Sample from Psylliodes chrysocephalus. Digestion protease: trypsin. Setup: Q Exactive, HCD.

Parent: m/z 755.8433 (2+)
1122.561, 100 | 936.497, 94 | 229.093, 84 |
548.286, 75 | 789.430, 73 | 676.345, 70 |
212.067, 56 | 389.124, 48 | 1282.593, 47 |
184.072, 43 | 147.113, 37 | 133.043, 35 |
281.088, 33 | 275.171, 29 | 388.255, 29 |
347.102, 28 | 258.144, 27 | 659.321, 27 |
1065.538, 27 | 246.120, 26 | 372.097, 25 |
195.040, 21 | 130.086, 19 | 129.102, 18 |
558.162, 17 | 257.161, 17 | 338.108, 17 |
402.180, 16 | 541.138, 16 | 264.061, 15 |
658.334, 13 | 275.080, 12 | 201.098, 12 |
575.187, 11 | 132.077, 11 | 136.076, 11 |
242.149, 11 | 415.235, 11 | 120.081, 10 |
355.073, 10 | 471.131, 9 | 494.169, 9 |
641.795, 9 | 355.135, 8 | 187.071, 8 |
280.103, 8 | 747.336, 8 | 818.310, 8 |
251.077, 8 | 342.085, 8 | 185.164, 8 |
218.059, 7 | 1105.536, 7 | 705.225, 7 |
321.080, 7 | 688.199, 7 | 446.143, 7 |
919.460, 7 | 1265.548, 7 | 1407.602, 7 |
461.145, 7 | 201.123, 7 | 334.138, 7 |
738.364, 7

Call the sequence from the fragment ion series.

For the precursor at m/z 755.8433 in charge state 2+, the neutral mass is 1509.672 Da.

The y series goes from the C-terminus, and its starting value is water plus a proton (19.018):
y1 147.113: +128.095 = K
y2 275.171: +128.058 = Q
y3 388.255: +113.084 = L/I
y4 548.286: +160.031 = C(+57.02)
y5 676.345: +128.059 = Q
y6 789.430: +113.085 = L/I
y7 936.497: +147.067 = F
y8 1065.538: +129.041 = E
y9 1122.561: +57.023 = G
y10 1282.593: +160.032 = C(+57.02)
From the last y ion to the whole peptide (MH+): 228.09 = perhaps M + P, or N + N (order unknown)

Reading from the N-terminal end, the b series starts at a proton (1.007):
b2 229.093: +228.086 = perhaps M + P, or N + N (order unknown)
b3 389.124: +160.031 = C(+57.02)
b4 446.143: +57.019 = G
b5 575.187: +129.044 = E

Partial sequence: <gap 228.086>C[Carbamidomethyl]GEFLQC[Carbamidomethyl]LQK. Each L may be isoleucine.

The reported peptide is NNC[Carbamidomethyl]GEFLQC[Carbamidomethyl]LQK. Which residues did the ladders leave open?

228.086: NN, 228.086 by calculation
Peptide mass: 1509.670 Da (calculated).

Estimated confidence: firm
Interpreted peaks:
y9: 1122.561
y7: 936.497
b2: 229.093
y4: 548.286
y6: 789.430
y5: 676.345
b2-NH3: 212.067
b3: 389.124
y10: 1282.593
y1: 147.113
Imm-C(cam): 133.043
y2: 275.171
y3: 388.255
int(C[Carbamidomethyl]GE): 347.102
y2-NH3: 258.144
y5-NH3: 659.321
y8: 1065.538
b3-NH3: 372.097
y1-NH3: 130.086
y1-H2O: 129.102
b5-NH3: 558.162
y2-H2O: 257.161
int(LQC[Carbamidomethyl]): 402.180
int(NC[Carbamidomethyl]): 275.080
a2: 201.098
b5: 575.187
int(LQ): 242.149
Imm-F: 120.081
int(C[Carbamidomethyl]GEF): 494.169
y10^2: 641.795
int(GE): 187.071
precursor-NH3^2: 747.336
b7-NH3: 818.310
int(C[Carbamidomethyl]G): 218.059
y9-NH3: 1105.536
b6-NH3: 705.225
b4: 446.143
int(NC[Carbamidomethyl]GE): 461.145
int(GEF): 334.138